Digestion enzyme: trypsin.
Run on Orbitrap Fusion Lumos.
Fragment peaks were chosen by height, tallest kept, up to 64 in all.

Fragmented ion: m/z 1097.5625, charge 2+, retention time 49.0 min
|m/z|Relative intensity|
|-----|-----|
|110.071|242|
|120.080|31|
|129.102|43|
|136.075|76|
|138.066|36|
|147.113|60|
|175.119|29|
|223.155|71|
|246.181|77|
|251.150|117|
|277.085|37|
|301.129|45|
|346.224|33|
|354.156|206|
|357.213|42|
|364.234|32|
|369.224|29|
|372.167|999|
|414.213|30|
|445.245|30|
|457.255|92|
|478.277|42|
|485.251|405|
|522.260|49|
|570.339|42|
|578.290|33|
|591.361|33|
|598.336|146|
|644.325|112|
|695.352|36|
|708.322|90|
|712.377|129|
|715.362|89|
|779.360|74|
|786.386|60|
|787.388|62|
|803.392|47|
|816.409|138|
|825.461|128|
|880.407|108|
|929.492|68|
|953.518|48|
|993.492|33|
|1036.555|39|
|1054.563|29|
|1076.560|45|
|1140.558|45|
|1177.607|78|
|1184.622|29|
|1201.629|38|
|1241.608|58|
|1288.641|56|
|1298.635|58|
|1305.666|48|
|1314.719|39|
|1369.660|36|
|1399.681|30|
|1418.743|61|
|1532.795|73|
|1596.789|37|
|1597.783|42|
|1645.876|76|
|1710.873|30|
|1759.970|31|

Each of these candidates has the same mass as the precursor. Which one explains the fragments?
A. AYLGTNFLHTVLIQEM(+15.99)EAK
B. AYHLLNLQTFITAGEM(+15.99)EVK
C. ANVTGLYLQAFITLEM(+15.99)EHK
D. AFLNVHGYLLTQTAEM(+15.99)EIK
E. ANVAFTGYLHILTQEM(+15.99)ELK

AYHLLNLQTFITAGEM(+15.99)EVK, choice B. Matching b and y ions: 3 for A, 20 for B, 1 for C, 1 for D and 1 for E.

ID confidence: 99%
Fragment matches: [(147.113, "y1"), (246.181, "y2"), (522.260, "y4"), (708.322, "y6"), (779.360, "y7"), (880.407, "y8"), (993.492, "y9"), (1140.558, "y10"), (1241.608, "y11"), (1369.660, "y12"), (1596.789, "y14"), (372.167, "b3"), (485.251, "b4"), (598.336, "b5"), (712.377, "b6"), (825.461, "b7"), (953.518, "b8"), (1054.563, "b9"), (1201.629, "b10"), (1314.719, "b11"), (129.102, "y1-H2O"), (357.213, "y3-H2O"), (644.325, "y6-CH4SO"), (715.362, "y7-CH4SO"), (816.409, "y8-CH4SO"), (929.492, "y9-CH4SO"), (1076.560, "y10-CH4SO"), (1177.607, "y11-CH4SO"), (1305.666, "y12-CH4SO"), (1418.743, "y13-CH4SO"), (1532.795, "y14-CH4SO"), (1645.876, "y15-CH4SO"), (354.156, "b3-H2O"), (695.352, "b6-NH3"), (1036.555, "b9-H2O"), (457.255, "a4"), (570.339, "a5"), (223.155, "HL-CO internal"), (251.150, "HL internal"), (277.085, "EM(+15.99) internal"), (301.129, "YH internal"), (364.234, "HLL internal"), (414.213, "YHL internal"), (478.277, "HLLN internal"), (110.071, "imm(H)"), (120.080, "imm(F)"), (136.075, "imm(Y)"), (1597.783, "y14 13C")]